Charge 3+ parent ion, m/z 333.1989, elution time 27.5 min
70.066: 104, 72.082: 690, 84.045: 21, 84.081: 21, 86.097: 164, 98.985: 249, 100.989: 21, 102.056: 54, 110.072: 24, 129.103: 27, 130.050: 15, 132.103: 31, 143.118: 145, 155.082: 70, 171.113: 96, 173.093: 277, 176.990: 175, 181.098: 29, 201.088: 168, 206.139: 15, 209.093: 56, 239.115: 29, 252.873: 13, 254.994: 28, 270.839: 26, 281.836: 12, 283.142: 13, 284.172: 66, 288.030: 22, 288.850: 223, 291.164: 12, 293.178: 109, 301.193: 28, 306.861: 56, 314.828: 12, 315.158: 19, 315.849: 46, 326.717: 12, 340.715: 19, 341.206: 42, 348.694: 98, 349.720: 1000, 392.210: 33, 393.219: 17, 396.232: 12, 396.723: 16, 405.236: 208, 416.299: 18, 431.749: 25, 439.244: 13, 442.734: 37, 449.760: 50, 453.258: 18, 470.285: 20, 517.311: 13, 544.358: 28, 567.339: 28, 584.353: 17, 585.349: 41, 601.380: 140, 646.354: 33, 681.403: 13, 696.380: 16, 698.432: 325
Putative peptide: VAEPGQRKI
Reliability: 99%
Other contenders: none close
PTMs: none
Formula: C43H76N14O13
Precursor mass error: +3.2 ppm
Backbone bonds with an ion: 7 of 8
Source protein: Pumilio homolog 1 (PUM1, Q14671)
Position in protein: 1131-1139
Taxon: Homo sapiens
Annotation:
132.10,y1
416.30,y3
544.36,y4
601.38,y5
301.19,y5^2
698.43,y6
349.72,y6^2
449.76,y8^2
171.11,b2
584.35,y5-NH3
681.40,y6-NH3
341.21,y6-NH3^2
405.24,y7-H2O^2
143.12,a2
155.08,int(PG)
173.09,int(AE-CO)
201.09,int(AE)
283.14,int(PGQ)
439.24,int(PGQR)
470.29,int(GQRK)
567.34,int(PGQRK)
70.07,imm P
72.08,imm V
84.05,imm E-H2O
84.08,imm K-NH3
86.10,imm L/I
102.06,imm E

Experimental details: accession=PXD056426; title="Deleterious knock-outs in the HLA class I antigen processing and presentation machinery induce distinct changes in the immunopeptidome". The sample derives from Homo sapiens. Enzyme field: none; sample not digested. Mass spectrometer: Q Exactive HF. Fragmentation method: HCD.